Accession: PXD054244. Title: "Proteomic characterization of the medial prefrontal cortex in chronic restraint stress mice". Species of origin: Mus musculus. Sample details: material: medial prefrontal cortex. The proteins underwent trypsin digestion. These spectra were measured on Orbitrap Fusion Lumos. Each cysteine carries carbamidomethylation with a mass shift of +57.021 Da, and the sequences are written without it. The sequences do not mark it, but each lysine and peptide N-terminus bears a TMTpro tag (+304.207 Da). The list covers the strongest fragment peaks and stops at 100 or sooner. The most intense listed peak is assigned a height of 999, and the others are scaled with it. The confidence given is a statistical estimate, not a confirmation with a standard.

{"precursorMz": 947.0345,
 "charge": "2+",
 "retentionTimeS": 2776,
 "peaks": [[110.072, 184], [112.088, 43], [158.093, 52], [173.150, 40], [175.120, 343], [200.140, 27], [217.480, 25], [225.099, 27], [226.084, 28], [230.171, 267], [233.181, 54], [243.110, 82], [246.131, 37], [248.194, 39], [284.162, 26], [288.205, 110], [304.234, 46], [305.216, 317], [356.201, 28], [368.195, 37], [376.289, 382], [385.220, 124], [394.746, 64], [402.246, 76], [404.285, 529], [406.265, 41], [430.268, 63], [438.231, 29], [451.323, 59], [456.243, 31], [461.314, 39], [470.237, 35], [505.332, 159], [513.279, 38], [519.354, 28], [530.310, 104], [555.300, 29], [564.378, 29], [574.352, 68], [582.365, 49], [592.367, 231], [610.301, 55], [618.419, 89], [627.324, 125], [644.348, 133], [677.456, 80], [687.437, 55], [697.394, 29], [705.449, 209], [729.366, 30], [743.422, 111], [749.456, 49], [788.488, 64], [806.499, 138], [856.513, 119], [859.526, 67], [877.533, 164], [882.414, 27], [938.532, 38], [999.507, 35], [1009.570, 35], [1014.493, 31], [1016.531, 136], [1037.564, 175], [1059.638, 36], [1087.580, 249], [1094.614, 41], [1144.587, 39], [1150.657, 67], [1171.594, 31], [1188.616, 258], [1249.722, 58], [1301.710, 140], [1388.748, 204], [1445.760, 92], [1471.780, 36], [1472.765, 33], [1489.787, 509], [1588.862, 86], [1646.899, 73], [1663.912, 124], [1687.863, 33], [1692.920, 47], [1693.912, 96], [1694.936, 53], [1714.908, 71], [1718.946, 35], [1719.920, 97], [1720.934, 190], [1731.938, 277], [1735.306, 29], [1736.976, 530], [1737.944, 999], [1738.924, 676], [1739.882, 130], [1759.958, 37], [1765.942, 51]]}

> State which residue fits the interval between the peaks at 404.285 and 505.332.
The observed gap, 101.047, agrees with the residue mass of threonine (T), 101.048.

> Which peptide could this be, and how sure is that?
VTSLTACLVNQNLR
Reliability: near certain, 99%

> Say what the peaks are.
404.29 is b1 | 1489.79 is y13 | 376.29 is a1 | 175.12 is y1 | 305.22 is tag ion | 1188.62 is y10 | 1087.58 is y9 | 592.37 is b3 | 705.45 is b4 | 1388.75 is y12 | 1037.56 is b7 | 877.53 is b6 | 505.33 is b2 | 1301.71 is y11 | 806.50 is b5 | 1016.53 is y8 | 644.35 is y5 | 627.32 is y5-NH3 | 385.22 is y3-NH3 | 856.51 is y7 | 743.42 is y6 | 288.21 is y2 | 530.31 is y4 | 1588.86 is b12-NH3 | 243.11 is int. NQ | 677.46 is a4 | 402.25 is y3 | 574.35 is b3-H2O | 859.53 is b6-H2O | 1150.66 is b8 | 788.49 is b5-H2O | 1249.72 is b9 | 687.44 is b4-H2O | 158.09 is y1-NH3 | 112.09 is imm(R-NH3) | 513.28 is y4-NH3 | 938.53 is prec-NH3 2+ | 1471.78 is y13-H2O | 999.51 is y8-NH3 | 470.24 is int. NQNL | 1009.57 is a7 | 1718.95 is b13 | 1472.77 is y13-NH3 | 1171.59 is y10-NH3 | 564.38 is a3

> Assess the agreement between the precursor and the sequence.
A theoretical m/z of 947.0310 puts the error at +3.7 ppm.

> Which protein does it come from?
Thy-1 membrane glycoprotein (Thy1, P01831), residues 22 to 35.

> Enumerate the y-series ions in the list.
y1, y2, y3, y4, y5, y6, y7, y8, y9, y10, y11, y12 and y13.

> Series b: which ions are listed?
b1, b2, b3, b4, b5, b6, b7, b8, b9 and b13.